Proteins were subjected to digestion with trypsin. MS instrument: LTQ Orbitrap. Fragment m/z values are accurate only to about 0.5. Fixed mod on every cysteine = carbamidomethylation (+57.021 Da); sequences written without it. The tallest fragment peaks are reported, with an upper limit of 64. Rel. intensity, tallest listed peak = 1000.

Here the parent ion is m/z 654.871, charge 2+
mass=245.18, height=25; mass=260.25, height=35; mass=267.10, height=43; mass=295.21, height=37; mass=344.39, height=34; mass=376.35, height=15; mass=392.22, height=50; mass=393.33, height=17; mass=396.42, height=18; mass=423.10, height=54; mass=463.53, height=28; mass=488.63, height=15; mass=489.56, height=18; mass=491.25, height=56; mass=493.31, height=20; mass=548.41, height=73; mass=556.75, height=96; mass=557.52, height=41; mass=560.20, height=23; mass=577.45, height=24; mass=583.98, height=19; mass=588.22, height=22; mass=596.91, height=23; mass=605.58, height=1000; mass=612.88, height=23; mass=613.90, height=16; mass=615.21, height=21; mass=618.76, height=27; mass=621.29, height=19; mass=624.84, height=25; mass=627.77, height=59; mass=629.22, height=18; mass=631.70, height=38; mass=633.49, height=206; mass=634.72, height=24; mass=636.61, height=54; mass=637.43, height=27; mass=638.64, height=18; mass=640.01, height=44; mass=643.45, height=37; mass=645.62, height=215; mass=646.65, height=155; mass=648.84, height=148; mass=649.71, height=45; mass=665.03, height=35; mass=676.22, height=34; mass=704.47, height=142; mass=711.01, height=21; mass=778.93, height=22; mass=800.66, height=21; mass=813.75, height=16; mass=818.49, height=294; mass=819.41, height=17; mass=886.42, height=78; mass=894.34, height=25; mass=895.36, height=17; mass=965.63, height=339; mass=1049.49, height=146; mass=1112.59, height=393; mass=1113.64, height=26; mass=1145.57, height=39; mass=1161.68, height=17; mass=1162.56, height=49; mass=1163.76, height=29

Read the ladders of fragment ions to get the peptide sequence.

The precursor ion (m/z 654.871, charge 2+) has a neutral mass of 1307.727 Da.

y ladder as read from the C-terminus, with water plus a proton (19.018) as the base:
y2 260.25: +241.23 = a gap (could be K/Q + L/I, in either order)
y3 423.10: +162.85 = Y
y5 633.49: +210.39 = a gap (could be L/I + P, in either order)
y6 704.47: +70.98 = A
y7 818.49: +114.02 = N
y8 965.63: +147.14 = F
y9 1112.59: +146.96 = F
What is left from the last y ion to MH+: 196.14 = a gap (could be P + V, in either order)

In the b series, reading runs from the N-terminus and begins at a proton (1.007):
b ion 491.25: +490.24 = an unresolved gap
b ion 676.22: +184.97 = a gap (could be A + N, or G + K/Q, in either order)
b ion 886.42: +210.20 = a gap (could be L/I + P, in either order)
b ion 1049.49: +163.07 = Y
b ion 1162.56: +113.07 = L/I
From the final b ion to the full peptide (MH+, water subtracted): 128.16 = K/Q

From these steps alone: [gap 196.14]FFNA[gap 210.20]YL(K/Q). Mass does not tell L from I, so L stands for either.

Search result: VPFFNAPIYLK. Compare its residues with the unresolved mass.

196.14 Da is VP, whose residues add up to 196.121.
210.20 Da is PI, whose residues add up to 210.137.
Calculated mass 1307.728 Da; observed 1307.727 Da.

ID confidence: 99%
Assignments:
y10++ 605.58
y9 1112.59
y8 965.63
y7 818.49
precursor-H2O++ 645.62
y5 633.49
b9 1049.49
y6 704.47
y9++ 556.75
b8 886.42
b4 491.25
y3 423.10
b10 1162.56
b10-NH3 1145.57
y2 260.25
b6 676.22
b10 13C 1163.76
y9 13C 1113.64
b5-NH3 588.22
y7 13C 819.41